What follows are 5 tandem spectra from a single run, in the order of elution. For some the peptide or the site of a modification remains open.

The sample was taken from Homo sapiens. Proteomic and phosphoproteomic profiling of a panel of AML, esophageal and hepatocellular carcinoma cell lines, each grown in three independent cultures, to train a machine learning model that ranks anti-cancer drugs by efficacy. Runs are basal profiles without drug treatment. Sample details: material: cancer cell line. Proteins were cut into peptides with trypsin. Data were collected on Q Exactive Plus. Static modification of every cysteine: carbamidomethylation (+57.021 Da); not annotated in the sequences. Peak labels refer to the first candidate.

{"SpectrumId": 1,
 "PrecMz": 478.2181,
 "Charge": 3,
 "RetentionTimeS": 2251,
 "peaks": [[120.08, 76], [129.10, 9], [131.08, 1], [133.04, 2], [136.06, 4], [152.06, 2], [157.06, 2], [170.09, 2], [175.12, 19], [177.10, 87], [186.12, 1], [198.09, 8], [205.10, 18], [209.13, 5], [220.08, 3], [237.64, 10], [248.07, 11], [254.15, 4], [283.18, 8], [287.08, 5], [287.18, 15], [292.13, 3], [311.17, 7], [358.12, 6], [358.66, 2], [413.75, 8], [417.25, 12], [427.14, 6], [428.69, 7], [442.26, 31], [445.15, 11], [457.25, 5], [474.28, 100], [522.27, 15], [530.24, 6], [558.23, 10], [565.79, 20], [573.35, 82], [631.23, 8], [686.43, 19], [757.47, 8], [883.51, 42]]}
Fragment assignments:
  120.08 imm(F)
  133.04 imm(C(cam))
  175.12 y1
  177.10 a2
  186.12 int GK
  205.10 b2
  209.13 y4++
  220.08 int SC-CO
  237.64 y5++
  248.07 int SC
  287.18 y6++
  292.13 b3
  413.75 y9-H3PO4++
  417.25 y4
  442.26 y10-H3PO4++
  457.25 y5-NH3
  474.28 y5
  522.27 y11-H3PO4++
  565.79 y12-H3PO4++
  573.35 y6
  686.43 y7
  757.47 y8
  883.51 y10-H3PO4
Matches:
1. GFSCGS[+79.9663]AIVGGGKR (0.99)
Explained intensity: 84%

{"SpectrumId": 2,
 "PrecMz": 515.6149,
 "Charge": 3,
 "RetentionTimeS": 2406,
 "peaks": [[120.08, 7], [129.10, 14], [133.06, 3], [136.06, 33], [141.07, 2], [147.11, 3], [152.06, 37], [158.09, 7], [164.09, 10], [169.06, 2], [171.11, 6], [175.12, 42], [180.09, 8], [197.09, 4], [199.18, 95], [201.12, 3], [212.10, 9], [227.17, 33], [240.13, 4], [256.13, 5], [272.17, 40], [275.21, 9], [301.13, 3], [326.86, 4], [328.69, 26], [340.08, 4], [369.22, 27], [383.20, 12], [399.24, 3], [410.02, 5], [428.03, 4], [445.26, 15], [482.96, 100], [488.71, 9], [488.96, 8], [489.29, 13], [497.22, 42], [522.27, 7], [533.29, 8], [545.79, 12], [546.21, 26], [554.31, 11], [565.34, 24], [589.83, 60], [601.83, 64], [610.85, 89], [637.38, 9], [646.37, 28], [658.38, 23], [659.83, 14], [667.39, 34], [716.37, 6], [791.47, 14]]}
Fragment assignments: no assignments
Matches: no confident match

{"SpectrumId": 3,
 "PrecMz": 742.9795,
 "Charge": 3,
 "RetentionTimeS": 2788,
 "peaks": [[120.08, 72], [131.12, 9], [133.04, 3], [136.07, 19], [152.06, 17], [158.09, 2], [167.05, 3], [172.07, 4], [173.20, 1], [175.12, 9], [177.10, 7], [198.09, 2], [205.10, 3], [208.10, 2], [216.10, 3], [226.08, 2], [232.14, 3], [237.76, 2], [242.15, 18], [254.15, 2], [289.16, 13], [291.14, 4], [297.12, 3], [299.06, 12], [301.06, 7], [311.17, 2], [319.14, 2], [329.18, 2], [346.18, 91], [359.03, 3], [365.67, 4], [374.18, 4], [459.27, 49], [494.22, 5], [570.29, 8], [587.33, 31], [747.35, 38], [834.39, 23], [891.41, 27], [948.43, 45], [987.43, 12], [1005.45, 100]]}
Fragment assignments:
  120.08 imm(F)
  133.04 imm(C(cam))
  158.09 y1-NH3
  172.07 int GGG
  175.12 y1
  177.10 int GF-CO
  198.09 int QS-H2O
  205.10 int GF
  216.10 int QS
  232.14 y2
  242.15 b2
  289.16 y3
  311.17 b3-H2O
  319.14 int GGGF
  329.18 b3
  346.18 y4
  365.67 y7-NH3++
  374.18 y7++
  459.27 y5
  494.22 y11-H2O++
  570.29 y6-NH3
  587.33 y6
  747.35 y7
  834.39 y8
  891.41 y9
  948.43 y10
  987.43 y11-H2O
  1005.45 y11
Matches:
1. LQSSSAS[+79.9663]YGGGFGGGSCQLGGGR (0.40)
2. LQSSS[+79.9663]ASYGGGFGGGSCQLGGGR (0.30)
3. LQSS[+79.9663]SASYGGGFGGGSCQLGGGR (0.25)
The doubt is over which residue is modified.

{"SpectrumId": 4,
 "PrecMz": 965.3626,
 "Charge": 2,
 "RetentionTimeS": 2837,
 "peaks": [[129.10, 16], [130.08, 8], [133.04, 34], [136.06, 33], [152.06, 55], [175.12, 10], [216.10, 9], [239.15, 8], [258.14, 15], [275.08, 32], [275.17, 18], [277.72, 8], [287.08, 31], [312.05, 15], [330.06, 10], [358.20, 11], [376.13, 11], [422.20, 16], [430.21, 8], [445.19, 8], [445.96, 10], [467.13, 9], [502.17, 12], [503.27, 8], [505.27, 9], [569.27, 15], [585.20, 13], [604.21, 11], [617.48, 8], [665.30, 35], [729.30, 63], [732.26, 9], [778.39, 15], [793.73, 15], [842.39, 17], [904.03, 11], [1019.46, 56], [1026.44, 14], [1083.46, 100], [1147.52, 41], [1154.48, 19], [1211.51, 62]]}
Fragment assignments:
  129.10 y1-H2O
  130.08 y1-NH3
  133.04 imm(C(cam))
  216.10 int NT
  258.14 y2-NH3
  275.08 int CN
  275.17 y2
  287.08 b3-H2O
  358.20 y3-CH4SO
  376.13 int CNT
  422.20 y3
  502.17 b5-H2O
  505.27 y4-CH4SO
  569.27 y4
  604.21 b6-NH3
  665.30 y5-CH4SO
  729.30 y5
  732.26 b8-NH3
  778.39 y6-CH4SO
  842.39 y6
  1026.44 y8-H3PO4
  1083.46 y9-H3PO4
  1211.51 y11-H3PO4
Matches:
1. GSCNTTGAGS[+79.9663]DICFM[+15.9949]QK (0.99)
Explained intensity: 62%

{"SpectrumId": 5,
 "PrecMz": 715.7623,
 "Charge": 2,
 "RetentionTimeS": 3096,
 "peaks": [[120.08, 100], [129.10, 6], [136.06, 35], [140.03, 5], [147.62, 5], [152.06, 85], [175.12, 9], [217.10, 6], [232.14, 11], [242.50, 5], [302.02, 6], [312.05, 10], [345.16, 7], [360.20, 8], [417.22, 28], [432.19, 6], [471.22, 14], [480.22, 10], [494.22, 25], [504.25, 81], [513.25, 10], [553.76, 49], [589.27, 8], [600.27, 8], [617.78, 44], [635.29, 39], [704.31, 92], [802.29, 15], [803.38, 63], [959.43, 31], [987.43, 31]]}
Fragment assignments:
  120.08 imm(F)
  175.12 y1
  232.14 y2
  345.16 b4-H3PO4
  360.20 y4
  417.22 y5
  432.19 b5-H3PO4
  504.25 y6
  635.29 y7
  704.31 y8-H3PO4
  802.29 y8
  803.38 y9-H3PO4
Matches:
1. GAFS[+79.9663]SVS[+79.9663]MSGGAGR (0.65)
2. GAFSS[+79.9663]VS[+79.9663]MSGGAGR (0.30)
The doubt is over which residue is modified.